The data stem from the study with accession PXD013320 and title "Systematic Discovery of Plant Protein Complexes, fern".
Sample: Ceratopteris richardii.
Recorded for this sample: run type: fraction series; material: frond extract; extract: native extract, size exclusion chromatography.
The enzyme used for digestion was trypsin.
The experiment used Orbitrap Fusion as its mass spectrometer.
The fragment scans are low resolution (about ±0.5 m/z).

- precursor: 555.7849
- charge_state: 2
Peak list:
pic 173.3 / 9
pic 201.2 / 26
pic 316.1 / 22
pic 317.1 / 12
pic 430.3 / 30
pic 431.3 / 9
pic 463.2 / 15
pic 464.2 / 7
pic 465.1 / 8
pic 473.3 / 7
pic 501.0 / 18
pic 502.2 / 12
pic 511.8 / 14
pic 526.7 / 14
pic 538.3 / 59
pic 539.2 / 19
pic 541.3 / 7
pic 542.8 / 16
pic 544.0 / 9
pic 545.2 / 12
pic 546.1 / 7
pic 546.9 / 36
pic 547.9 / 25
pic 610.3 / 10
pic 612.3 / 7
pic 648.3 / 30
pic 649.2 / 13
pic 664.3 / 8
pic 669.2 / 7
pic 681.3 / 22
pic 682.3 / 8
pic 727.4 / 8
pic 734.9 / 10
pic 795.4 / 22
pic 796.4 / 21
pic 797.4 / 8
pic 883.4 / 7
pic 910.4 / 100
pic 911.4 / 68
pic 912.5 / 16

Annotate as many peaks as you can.
430.3 y3 +PWK, 648.3 y5 +FA, 795.4 y6 +F, 910.4 y7 +D, 201.2 b2 +SL, 316.1 b3 +D, 463.2 b4 +F, 610.3 b5 +F, 681.3 b6 +A, 664.3 b6-NH3, 546.9 parent-H2O^2, 431.3 y3 M+1, 649.2 y5 M+1, 682.3 b6 M+1, 911.4 y7 M+1

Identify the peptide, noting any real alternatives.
{"SLDFFAPWK": 0.99}